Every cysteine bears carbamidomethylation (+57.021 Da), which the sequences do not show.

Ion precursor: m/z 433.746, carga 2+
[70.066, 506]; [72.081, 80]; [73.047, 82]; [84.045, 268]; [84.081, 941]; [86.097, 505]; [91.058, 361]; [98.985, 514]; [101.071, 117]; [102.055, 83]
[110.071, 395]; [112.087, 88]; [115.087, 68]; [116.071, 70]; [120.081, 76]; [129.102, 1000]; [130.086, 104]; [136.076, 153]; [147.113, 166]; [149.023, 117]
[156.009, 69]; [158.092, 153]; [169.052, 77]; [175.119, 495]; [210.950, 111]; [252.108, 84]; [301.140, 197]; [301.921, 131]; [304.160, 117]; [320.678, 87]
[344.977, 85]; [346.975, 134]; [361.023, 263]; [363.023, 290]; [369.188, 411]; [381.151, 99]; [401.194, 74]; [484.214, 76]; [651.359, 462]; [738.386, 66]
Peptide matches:
1. KSPEIHR (95%)
Intensity explained: 43%; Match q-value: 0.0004; Neutral mass: 865.477 Da
Peak assignments:
mz,ion
84.081,immonium K-NH3
70.066,immonium P
86.097,immonium L/I
175.119,y(1)
651.359,y(5)
110.071,immonium H
84.045,immonium E-H2O
158.092,y(1)-NH3
112.087,immonium R-NH3
102.055,immonium E
738.386,y(6)

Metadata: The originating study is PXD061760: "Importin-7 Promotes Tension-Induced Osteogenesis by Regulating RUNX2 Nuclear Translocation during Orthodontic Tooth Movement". In terms of species, the sample is from Rattus norvegicus. Sample details: material: bone marrow mesenchymal stem cells (lysate); pull-down: anti-IPO7 antibody; extract: immunoprecipitate. Peptides were produced with trypsin as the protease. The mass spectrometer used for acquisition was Q Exactive. Fragments with a clear isotope pattern were recalculated as singly charged ions.